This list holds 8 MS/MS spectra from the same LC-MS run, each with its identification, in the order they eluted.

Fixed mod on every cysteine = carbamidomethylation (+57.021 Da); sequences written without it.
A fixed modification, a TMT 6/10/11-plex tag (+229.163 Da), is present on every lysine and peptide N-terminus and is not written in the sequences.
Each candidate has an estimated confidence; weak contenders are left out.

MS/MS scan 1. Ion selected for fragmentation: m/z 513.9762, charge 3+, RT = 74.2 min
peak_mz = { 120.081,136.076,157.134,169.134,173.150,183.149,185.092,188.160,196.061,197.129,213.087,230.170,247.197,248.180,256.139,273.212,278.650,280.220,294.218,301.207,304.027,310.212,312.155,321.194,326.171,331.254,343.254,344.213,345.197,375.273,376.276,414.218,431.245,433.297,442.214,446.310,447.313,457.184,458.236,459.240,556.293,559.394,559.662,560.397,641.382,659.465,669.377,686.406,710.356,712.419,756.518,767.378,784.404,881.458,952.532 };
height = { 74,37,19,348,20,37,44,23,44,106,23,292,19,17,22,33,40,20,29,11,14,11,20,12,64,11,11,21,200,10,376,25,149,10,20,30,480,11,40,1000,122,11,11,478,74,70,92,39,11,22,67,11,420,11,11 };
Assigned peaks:
376.28 y1
447.31 y2
560.40 y3
659.47 y4
756.52 y5
345.20 b1
459.24 b2
556.29 b3
669.38 b4
784.40 b5
881.46 b6
442.21 b2-NH3
767.38 b5-NH3
431.25 a2
641.38 a4
169.13 int(PV-CO)
185.09 int(DP-CO)
197.13 int(PV)
213.09 int(DP)
310.21 int(PVL)
312.16 int(DPV)
326.17 int(PLD)
230.17 whole tag
Plausible peptides:
  DNPLDPVLAK	0.99

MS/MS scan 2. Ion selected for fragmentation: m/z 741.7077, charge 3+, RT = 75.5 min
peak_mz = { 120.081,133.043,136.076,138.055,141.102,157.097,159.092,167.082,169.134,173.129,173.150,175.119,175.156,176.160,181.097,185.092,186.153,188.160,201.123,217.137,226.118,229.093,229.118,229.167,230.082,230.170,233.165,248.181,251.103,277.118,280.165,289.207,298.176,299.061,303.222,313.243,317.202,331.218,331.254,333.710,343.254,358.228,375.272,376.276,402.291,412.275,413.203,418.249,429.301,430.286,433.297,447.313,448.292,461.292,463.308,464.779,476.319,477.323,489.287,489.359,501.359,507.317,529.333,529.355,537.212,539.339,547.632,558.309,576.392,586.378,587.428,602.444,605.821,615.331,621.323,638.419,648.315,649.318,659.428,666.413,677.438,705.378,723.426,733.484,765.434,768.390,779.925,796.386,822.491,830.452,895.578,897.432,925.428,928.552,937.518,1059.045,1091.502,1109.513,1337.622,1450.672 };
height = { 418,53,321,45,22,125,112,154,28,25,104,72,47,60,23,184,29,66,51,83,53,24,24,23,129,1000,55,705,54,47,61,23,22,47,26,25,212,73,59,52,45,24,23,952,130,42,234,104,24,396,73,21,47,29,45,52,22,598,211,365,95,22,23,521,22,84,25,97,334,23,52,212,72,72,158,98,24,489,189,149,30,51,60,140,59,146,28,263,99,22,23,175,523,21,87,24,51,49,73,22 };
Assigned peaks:
376.28 y1
477.32 y2
576.39 y3
723.43 y4
331.22 b1
418.25 b2
489.29 b3
649.32 b4
796.39 b5
925.43 b6
1109.51 b8
1337.62 b10
659.43 y4-CH4SO
822.49 y5-CH4SO
937.52 y6-CH4SO
1091.50 b8-H2O
303.22 a1
461.29 a3
621.32 a4
768.39 a5
897.43 a6
280.17 int(PSL-H2O)
298.18 int(PSL)
413.20 int(PSLD)
120.08 immonium F
133.04 immonium C(cam)
136.08 immonium Y
230.17 whole tag
Plausible peptides:
  TSACFEPSLDYM(ox)VTK	0.99

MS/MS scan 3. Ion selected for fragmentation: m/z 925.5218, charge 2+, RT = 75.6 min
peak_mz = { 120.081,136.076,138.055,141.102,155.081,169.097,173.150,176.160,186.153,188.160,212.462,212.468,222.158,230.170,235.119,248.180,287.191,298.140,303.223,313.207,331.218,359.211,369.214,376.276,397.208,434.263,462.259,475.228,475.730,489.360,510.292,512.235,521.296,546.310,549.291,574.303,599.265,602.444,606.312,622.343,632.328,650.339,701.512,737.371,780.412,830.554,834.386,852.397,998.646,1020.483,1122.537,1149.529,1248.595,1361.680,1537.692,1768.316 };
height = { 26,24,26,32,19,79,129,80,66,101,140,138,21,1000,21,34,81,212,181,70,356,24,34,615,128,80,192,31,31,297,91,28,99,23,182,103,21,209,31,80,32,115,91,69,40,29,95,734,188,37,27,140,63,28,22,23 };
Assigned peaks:
376.28 y1
489.36 y2
602.44 y3
701.51 y4
830.55 y5
998.65 y7
331.22 b1
462.26 b2
549.29 b3
650.34 b4
737.37 b5
852.40 b6
1020.48 b8
1149.53 b9
1248.60 b10
1361.68 b11
632.33 b4-H2O
834.39 b6-H2O
303.22 a1
434.26 a2
521.30 a3
622.34 a4
141.10 int(PA-CO)
169.10 int(PA)
298.14 int(PAE)
397.21 int(PAEV)
510.29 int(PAEVL)
230.17 whole tag
Plausible peptides:
  TMSTSDPAEVLIK	0.99

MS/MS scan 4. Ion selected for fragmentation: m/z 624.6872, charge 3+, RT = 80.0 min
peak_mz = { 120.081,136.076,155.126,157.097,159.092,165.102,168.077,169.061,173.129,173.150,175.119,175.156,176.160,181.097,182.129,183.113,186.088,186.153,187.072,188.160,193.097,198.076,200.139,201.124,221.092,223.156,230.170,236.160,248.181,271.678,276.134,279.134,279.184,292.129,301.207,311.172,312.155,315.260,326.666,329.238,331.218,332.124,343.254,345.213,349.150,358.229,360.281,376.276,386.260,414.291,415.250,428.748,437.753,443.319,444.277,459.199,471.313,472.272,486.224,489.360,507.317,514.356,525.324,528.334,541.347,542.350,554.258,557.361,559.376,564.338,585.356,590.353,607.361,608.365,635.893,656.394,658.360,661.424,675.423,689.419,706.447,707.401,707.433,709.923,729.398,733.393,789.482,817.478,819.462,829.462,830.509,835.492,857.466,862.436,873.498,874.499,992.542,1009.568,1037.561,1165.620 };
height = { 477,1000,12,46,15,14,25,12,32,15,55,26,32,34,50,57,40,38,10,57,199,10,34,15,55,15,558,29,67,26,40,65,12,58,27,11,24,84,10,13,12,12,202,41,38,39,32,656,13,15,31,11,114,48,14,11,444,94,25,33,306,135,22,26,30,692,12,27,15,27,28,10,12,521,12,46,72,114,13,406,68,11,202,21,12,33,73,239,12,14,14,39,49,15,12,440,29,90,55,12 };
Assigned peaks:
376.28 y1
507.32 y2
608.37 y3
707.43 y4
835.49 y5
343.25 b1
471.31 b2
542.35 b3
689.42 b4
817.48 b5
874.50 b6
1037.56 b7
1165.62 b8
590.35 y3-H2O
345.21 y4-H2O++
525.32 b3-NH3
857.47 b6-NH3
315.26 a1
443.32 a2
514.36 a3
661.42 a4
789.48 a5
1009.57 a7
173.13 int(VT-CO)
183.11 int(VT-H2O)
186.09 int(QG)
193.10 int(GY-CO)
201.12 int(VT)
221.09 int(GY)
276.13 int(FQ)
292.13 int(YQ)
349.15 int(QGY)
120.08 immonium F
136.08 immonium Y
230.17 whole tag
Plausible peptides:
  LQAFQGYQVTMK	0.99

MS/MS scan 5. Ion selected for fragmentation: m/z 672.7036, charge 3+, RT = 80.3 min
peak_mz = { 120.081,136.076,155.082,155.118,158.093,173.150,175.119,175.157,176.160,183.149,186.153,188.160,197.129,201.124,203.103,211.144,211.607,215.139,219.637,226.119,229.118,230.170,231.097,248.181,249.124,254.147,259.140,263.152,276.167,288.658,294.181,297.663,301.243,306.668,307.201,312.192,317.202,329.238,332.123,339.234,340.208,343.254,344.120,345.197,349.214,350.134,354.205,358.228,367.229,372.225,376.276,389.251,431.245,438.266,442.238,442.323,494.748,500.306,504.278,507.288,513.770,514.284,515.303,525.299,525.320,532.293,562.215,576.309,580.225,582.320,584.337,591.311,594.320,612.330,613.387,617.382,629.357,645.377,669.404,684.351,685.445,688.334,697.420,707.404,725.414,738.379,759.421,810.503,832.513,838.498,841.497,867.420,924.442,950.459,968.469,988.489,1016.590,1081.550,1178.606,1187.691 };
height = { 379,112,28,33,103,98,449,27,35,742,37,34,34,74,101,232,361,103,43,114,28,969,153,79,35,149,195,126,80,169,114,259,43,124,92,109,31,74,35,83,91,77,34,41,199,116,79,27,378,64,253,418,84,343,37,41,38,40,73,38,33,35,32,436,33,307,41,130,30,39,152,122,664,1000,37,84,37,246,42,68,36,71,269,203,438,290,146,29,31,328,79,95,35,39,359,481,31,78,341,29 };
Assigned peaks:
175.12 y1
276.17 y2
389.25 y3
504.28 y4
591.31 y5
738.38 y6
867.42 y7
968.47 y8
1081.55 y9
1178.61 y10
367.23 b1
438.27 b2
219.64 b2++
525.30 b3
263.15 b3++
612.33 b4
306.67 b4++
725.41 b5
838.50 b6
158.09 y1-NH3
259.14 y2-NH3
372.23 y3-NH3
950.46 y8-H2O
507.29 b3-H2O
254.15 b3-H2O++
594.32 b4-H2O
297.66 b4-H2O++
707.40 b5-H2O
354.21 b5-H2O++
339.23 a1
584.34 a4
697.42 a5
810.50 a6
183.15 int(LP-CO)
197.13 int(IT-H2O)
201.12 int(SI)
203.10 int(TE-CO)
211.14 int(LP)
215.14 int(IT)
229.12 int(DI)
231.10 int(TE)
294.18 int(PIT-H2O)
312.19 int(PIT)
332.12 int(FSD-H2O)
350.13 int(FSD)
120.08 immonium F
230.17 whole tag
Plausible peptides:
  HASSILPITEFSDITR	0.99

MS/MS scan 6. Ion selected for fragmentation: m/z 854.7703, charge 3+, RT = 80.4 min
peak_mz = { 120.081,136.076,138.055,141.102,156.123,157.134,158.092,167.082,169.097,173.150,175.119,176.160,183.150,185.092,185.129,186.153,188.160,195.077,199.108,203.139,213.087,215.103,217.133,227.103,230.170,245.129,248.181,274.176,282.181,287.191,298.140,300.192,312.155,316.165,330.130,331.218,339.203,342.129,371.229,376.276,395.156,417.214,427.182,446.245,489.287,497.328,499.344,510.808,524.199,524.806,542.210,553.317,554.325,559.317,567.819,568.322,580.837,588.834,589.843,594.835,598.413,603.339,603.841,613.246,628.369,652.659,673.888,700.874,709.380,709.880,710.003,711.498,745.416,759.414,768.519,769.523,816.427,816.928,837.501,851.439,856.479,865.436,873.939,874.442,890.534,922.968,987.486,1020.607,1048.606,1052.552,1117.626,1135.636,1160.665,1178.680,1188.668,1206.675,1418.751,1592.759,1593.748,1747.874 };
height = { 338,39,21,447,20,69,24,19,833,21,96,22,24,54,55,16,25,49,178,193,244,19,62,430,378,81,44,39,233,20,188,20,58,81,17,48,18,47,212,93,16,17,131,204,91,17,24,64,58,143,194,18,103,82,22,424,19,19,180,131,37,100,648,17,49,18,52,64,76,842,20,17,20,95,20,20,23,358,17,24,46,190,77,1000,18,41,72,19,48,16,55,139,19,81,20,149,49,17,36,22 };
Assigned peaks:
203.14 y2
274.18 y3
371.23 y4
331.22 b1
446.25 b2
890.53 b4
489.29 b5++
1048.61 b6
524.81 b6++
1135.64 b7
568.32 b7++
1206.68 b8
603.84 b8++
1418.75 b10
709.88 b10++
759.41 b11++
816.93 b12++
1747.87 b13
874.44 b13++
922.97 b14++
987.49 b15++
185.13 y2-H2O
1117.63 b7-H2O
559.32 b7-H2O++
1188.67 b8-H2O
594.84 b8-H2O++
700.87 b10-H2O++
865.44 b13-H2O++
1020.61 a6
1178.68 a8
141.10 int(AP-CO)
169.10 int(AP)
185.09 int(PD-CO)
199.11 int(PE-CO)
213.09 int(PD)
215.10 int(DV)
217.13 int(FP-CO)
227.10 int(PE)
245.13 int(FP)
282.18 int(PAL)
298.14 int(PEA)
312.16 int(PDV)
316.17 int(AFP)
330.13 int(DVD)
342.13 int(DPE)
427.18 int(PDVD)
542.21 int(PDVDD)
120.08 immonium F
230.17 whole tag
Plausible peptides:
  TDKSSASAPDVDDPEAFPALA	0.99

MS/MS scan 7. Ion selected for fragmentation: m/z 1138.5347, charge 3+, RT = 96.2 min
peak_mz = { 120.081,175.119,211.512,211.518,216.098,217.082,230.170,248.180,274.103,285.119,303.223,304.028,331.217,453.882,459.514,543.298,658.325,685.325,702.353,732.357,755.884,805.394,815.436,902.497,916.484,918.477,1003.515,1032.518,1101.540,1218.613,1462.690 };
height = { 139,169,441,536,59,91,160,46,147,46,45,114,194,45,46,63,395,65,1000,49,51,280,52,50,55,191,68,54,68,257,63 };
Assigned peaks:
175.12 y1
702.35 y6
815.44 y7
916.48 y8
1003.52 y9
331.22 b1
543.30 b3
658.33 b4
805.39 b5
918.48 b6
1032.52 b7
1218.61 b9
1462.69 b11
685.33 y6-NH3
1101.54 b8-H2O
303.22 a1
216.10 int(SQ)
217.08 int(DT)
274.10 int(DTG)
120.08 immonium F
230.17 whole tag
Plausible peptides:
  TPDDFLNSVDEMDTGDTISQSTLPSQQSR	0.90

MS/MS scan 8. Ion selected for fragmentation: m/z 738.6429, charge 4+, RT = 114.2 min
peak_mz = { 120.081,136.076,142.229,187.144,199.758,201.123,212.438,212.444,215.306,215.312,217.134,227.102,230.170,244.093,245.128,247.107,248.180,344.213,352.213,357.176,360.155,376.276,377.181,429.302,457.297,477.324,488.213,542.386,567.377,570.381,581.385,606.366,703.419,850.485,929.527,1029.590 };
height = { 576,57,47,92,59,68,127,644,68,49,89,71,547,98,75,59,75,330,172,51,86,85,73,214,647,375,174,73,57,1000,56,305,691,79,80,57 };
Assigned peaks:
376.28 y1
477.32 y2
606.37 y3
703.42 y4
352.21 y4++
850.49 y5
344.21 b1
457.30 b2
570.38 b3
929.53 b6
429.30 a2
542.39 a3
217.13 int(PF-CO)
227.10 int(PE)
244.09 int(DQ)
245.13 int(PF)
357.18 int(LNE)
360.16 int(PFD)
488.21 int(PFDQ)
120.08 immonium F
230.17 whole tag
Plausible peptides:
  NIIPFDQMTIDDLNEIFPETK	0.90

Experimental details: This one is from Mus musculus. Sample conditions: material: liver. The proteins were cleaved with trypsin. Measured on Q Exactive HF.